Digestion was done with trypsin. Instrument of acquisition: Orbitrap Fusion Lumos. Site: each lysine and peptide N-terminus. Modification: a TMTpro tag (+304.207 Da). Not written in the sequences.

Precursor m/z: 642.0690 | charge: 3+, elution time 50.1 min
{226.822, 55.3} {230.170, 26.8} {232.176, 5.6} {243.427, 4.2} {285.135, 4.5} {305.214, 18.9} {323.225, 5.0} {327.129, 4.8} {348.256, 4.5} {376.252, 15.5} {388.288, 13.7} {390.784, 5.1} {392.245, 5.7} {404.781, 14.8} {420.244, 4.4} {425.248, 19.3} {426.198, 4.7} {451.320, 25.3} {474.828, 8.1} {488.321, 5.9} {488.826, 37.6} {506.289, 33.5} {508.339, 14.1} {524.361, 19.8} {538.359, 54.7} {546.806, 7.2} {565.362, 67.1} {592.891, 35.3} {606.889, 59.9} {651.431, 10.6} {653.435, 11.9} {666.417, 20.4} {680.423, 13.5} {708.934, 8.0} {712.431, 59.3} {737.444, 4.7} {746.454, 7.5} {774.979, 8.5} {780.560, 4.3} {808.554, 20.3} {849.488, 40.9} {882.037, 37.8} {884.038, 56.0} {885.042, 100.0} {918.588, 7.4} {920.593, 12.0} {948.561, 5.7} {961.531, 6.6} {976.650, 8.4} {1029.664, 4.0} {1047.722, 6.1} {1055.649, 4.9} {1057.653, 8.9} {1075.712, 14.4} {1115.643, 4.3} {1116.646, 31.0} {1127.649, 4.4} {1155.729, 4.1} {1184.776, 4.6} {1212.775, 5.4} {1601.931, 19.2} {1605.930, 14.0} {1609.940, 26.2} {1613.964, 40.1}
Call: AKPAVHFGGK (99%)
Modifications: only the fixed ones
Mass error: -1.3 ppm
Matched intensity: 47%
Backbone bonds with an ion: 8 of 9
Observed mass: 1923.185 Da
Order not shown by the fragments: P3-A4
Annotation: y3 at 565.362; b6++ at 606.889; y4 at 712.431; b5++ at 538.359; y5 at 849.488; b4++ at 488.826; y8 at 1116.646; y1 at 451.320; b2 at 808.554; y5++ at 425.248; cleaved tag at 305.214; b1 at 376.252; b2++ at 404.781; b5 at 1075.712; y2 at 508.339; b7++ at 680.423; y9++ at 774.979; b4 at 976.650; b8++ at 708.934; a5 at 1047.722; y6 at 948.561; b6 at 1212.775; b9++ at 737.444; a6 at 1184.776; a1 at 348.256; internal HF at 285.135; a2 at 780.560